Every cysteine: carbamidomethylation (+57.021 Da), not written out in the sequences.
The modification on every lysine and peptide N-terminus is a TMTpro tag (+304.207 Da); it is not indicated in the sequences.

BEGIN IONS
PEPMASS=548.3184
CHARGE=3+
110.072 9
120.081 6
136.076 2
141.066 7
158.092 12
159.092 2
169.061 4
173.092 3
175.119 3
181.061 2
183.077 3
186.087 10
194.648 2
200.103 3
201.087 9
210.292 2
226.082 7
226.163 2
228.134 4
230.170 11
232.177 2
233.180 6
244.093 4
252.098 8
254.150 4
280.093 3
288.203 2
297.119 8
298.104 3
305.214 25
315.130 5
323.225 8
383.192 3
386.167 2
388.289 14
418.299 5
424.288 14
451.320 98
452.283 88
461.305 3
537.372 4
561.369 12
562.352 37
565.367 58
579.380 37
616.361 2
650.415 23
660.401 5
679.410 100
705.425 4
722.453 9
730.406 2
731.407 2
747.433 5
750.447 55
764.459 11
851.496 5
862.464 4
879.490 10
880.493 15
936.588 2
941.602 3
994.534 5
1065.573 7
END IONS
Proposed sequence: FLNAENAQK (very high, 99%)
PTMs: only the fixed ones | Formula: C61[13C]14H121N15[15N]4O21 | Monoisotopic mass: 1641.9336 Da | Intensity explained: 82% | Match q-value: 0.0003 | Source protein: Ran-specific GTPase-activating protein (RANBP1, A0A9F2Q4B0) | Residues: 156-164 | Taxon: Python bivittatus | Observed mass: 1641.933 Da
Ions assigned: 120.08 imm(F) | 158.09 int. NA-CO | 173.09 int. AE-CO | 183.08 int. AE-H2O | 186.09 int. NA | 200.10 int. AQ | 201.09 int. AE | 226.08 int. EN-H2O | 226.16 y(1)++ | 228.13 int. LN | 244.09 int. EN | 297.12 int. NAE-H2O | 305.21 whole tag | 315.13 int. NAE | 386.17 int. AENA | 424.29 a(1) | 451.32 y(1) | 452.28 b(1) | 537.37 a(2) | 561.37 y(2)-H2O | 562.35 y(2)-NH3 | 565.37 b(2) | 579.38 y(2) | 650.42 y(3) | 679.41 b(3) | 722.45 a(4) | 747.43 y(4)-NH3 | 750.45 b(4) | 764.46 y(4) | 851.50 a(5) | 862.46 b(5)-NH3 | 879.49 b(5)

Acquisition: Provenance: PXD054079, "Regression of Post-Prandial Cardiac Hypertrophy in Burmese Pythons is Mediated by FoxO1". Biological source: Python bivittatus. The sample: material: heart ventricle tissue; mixed: pooled feeding timepoints (TMT multiplex). Peptides were produced with trypsin as the protease. Spectra were acquired on Q Exactive HF-X. Charge deconvolution was applied to those fragments whose charge was readable.